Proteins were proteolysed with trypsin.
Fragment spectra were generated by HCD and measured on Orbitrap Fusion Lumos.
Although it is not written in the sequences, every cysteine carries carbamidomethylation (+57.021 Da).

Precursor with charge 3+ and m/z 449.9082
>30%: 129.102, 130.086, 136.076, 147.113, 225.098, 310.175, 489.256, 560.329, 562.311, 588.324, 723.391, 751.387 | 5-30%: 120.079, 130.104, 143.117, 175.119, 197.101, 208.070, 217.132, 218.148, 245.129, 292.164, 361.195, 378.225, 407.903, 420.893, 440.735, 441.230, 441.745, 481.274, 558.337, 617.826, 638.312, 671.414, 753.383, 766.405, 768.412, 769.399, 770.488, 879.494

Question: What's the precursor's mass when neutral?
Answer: 1346.703 Da, found by subtracting 1.00728 from the m/z and multiplying the difference by 3.

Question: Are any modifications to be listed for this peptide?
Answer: No.

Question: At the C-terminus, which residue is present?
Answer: K, that is, lysine.

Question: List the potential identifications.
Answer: SHPFIKEYQAK
Confidence in the match: 0.99

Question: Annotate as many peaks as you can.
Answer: {"y1": 147.113, "y2": 218.148, "y5": 638.312, "y6": 766.405, "y7": 879.494, "y9 2+": 562.311, "y10 3+": 420.893, "b2": 225.098, "y1-H2O": 129.102, "y1-NH3": 130.086, "a2": 197.101, "immonium F": 120.079, "immonium Y": 136.076, "y1-H2O 13C": 130.104}